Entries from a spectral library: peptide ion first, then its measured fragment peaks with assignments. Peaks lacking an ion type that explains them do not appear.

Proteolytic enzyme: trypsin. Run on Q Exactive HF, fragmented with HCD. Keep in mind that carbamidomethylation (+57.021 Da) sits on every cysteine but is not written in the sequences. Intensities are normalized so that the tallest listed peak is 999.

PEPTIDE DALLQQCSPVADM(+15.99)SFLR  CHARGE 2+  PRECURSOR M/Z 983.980
101.072[83][imm. Q] 120.081[49][imm. F] 159.077[66][a2] 175.119[205][y1] 187.072[360][b2]
199.181[63][LL-28 internal] 227.176[69][LL internal] 242.150[166][LQ internal] 257.125[131][QQ internal] 272.161[79][a3]
288.204[70][y2] 300.156[999][b3] 355.234[48][LLQ internal] 370.209[69][LQQ internal] 413.240[203][b4]
522.304[57][y4] 541.299[48][b5] 605.341[99][y5-64] 669.336[84][y5] 720.368[43][y6-64]
768.850[52][y13-18(2+)] 784.366[67][y6] 791.405[68][y7-64] 855.403[131][y7] 987.527[155][y9-64]
1051.525[198][y9] 1074.559[103][y10-64] 1138.557[123][y10] 1234.590[99][y11-64] 1362.649[77][y12-64]
1426.647[69][y12] 1490.708[44][y13-64]
Match probability: 0.99

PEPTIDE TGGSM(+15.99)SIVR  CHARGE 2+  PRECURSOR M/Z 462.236
112.087[141][imm. R-17] 131.082[343][a2] 159.076[548][b2] 175.119[999][y1] 216.098[155][b3]
274.188[178][y2] 345.684[126][y6-18(2+)] 402.706[128][y8-18(2+)] 474.304[435][y4] 557.341[136][y5-64]
621.339[164][y5] 701.394[234][y7-64] 708.371[127][y6] 758.414[184][y8-64] 765.394[183][y7]
822.413[205][y8]
Match probability: 0.99

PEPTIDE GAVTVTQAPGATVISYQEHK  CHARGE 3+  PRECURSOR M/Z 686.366
101.072[410][a2] 110.072[449][imm. H] 129.066[245][b2] 129.103[433][y1-18] 130.087[184][y1-17]
136.076[506][imm. Y] 147.113[228][y1] 155.082[256][PG internal] 173.129[740][VT-28 internal] 183.113[611][VT-18 internal]
201.124[742][VT internal] 226.119[359][APG internal] 228.135[424][b3] 230.114[991][TQ internal] 284.172[248][y2]
301.151[421][TQA internal] 311.172[999][b4-18] 327.166[195][PGAT internal] 329.182[560][b4] 410.240[282][b5-18]
426.235[184][PGATV internal] 665.344[611][y12(2+)] 700.862[364][y13(2+)] 791.368[544][y6] 904.452[515][y7]
1003.521[181][y8] 1104.568[229][y9] 1329.681[761][y12]
Match probability: 0.99